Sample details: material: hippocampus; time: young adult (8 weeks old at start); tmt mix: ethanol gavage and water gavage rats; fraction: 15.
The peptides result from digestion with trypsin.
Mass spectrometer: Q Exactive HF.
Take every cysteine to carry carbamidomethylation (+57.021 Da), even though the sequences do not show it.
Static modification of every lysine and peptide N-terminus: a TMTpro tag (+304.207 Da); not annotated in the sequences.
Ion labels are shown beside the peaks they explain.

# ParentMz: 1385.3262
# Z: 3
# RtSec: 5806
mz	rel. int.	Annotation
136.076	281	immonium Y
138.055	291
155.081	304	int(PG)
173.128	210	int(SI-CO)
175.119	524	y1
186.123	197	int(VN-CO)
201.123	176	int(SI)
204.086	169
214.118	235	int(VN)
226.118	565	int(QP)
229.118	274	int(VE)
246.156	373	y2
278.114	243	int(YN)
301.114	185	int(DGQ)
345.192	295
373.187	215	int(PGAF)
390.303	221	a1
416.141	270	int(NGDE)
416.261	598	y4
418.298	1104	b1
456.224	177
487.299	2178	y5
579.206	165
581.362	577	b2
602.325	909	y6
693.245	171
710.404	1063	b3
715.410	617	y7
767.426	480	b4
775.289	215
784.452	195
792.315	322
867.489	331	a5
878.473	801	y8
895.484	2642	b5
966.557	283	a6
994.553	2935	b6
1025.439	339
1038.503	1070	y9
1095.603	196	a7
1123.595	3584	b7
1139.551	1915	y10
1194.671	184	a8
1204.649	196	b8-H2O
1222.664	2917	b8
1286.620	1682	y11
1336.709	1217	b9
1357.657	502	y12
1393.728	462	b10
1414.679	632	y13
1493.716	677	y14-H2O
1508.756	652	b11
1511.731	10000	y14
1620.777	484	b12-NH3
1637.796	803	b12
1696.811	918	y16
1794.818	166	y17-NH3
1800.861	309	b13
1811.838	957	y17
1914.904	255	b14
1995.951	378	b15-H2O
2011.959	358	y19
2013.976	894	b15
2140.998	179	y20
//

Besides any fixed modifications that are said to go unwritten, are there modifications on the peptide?
None to report.

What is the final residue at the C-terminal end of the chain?
R, arginine.

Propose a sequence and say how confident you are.
IYEGQVEVNGDEYNVESIDGQPGAFTCYLDAGLAR (confident)

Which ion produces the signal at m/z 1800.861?
The ion b13 gives the peak at m/z 1800.861; it corresponds to the first 13 residues (IYEGQVEVNGDEY), charge 1+.